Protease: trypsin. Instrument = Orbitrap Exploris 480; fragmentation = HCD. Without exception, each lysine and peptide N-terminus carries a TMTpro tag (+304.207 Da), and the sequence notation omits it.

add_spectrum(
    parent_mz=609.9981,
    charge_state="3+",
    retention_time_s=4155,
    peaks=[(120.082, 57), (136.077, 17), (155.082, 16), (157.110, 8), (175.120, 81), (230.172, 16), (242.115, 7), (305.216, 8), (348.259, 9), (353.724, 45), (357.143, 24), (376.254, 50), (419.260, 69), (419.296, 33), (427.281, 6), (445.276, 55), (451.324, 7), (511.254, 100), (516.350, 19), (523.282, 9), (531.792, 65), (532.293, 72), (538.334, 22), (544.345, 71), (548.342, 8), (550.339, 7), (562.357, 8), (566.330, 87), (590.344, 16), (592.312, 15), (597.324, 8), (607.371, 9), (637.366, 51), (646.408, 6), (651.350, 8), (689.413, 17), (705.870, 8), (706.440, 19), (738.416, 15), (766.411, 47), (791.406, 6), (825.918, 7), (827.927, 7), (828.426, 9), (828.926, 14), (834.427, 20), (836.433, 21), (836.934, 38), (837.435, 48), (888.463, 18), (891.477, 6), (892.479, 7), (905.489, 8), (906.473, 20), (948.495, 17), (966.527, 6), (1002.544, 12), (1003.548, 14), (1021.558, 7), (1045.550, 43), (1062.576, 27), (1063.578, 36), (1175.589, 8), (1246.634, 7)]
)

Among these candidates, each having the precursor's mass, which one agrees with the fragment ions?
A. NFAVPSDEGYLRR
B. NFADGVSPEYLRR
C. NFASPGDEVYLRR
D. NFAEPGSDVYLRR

D, which is NFAEPGSDVYLRR.

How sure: almost certain, 99%
Ions assigned: 120.08 -> immonium F; 136.08 -> immonium Y; 155.08 -> int(PG); 157.11 -> y1-H2O; 175.12 -> y1; 242.12 -> int(PGS); 305.22 -> cleaved tag; 353.72 -> y5++; 357.14 -> int(PGSD); 419.26 -> b1; 427.28 -> y3-NH3; 523.28 -> y9-NH3++; 531.79 -> y9++; 532.29 -> y9++ iso1; 538.33 -> a2; 566.33 -> b2; 590.34 -> y4-NH3; 607.37 -> y4; 637.37 -> b3; 689.41 -> y5-NH3; 706.44 -> y5; 738.42 -> a4; 766.41 -> b4; 891.48 -> y7-NH3; 892.48 -> y7-NH3 iso1; 948.50 -> y8-NH3; 1045.55 -> y9-NH3; 1062.58 -> y9